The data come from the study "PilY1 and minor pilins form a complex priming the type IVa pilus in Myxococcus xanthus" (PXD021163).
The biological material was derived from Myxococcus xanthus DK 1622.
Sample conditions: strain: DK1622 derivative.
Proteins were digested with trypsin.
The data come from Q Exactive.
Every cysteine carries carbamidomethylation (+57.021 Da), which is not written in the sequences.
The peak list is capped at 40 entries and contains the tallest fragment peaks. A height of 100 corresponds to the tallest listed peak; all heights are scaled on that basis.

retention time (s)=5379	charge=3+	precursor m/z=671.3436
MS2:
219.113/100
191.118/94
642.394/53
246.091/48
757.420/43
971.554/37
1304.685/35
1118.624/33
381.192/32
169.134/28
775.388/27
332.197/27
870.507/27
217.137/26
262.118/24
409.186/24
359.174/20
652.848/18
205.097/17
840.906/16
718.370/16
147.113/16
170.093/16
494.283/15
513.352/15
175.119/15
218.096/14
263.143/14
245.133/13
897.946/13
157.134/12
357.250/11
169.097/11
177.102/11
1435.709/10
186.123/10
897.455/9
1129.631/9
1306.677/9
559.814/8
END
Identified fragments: 147.113 y1 +K, 357.250 y3 +PL, 513.352 y4 +R, 642.394 y5 +E, 757.420 y6 +D, 870.507 y7 +L, 971.554 y8 +T, 1118.624 y9 +F, 559.814 y9++, 1304.685 y11 +GE, 652.848 y11++, 718.370 y12++ +M, 775.388 y13++ +N, 840.906 y14++ +M, 897.455 y15++ +L, 219.113 b2 +FA, 332.197 b3 +L, 191.118 a2, 217.137 internal LM-CO, 218.096 internal MN-CO, 245.133 internal LM, 246.091 internal MN, 359.174 internal LMN
Putative peptide: FALMNMGEFTLDERPLK
Confidence in the match: 0.90
Close rivals: none in contention
Mods: none
Chemical formula: C90H142N22O26S2
Mass error: +9.1 ppm
Neutral mass: 2011.009 Da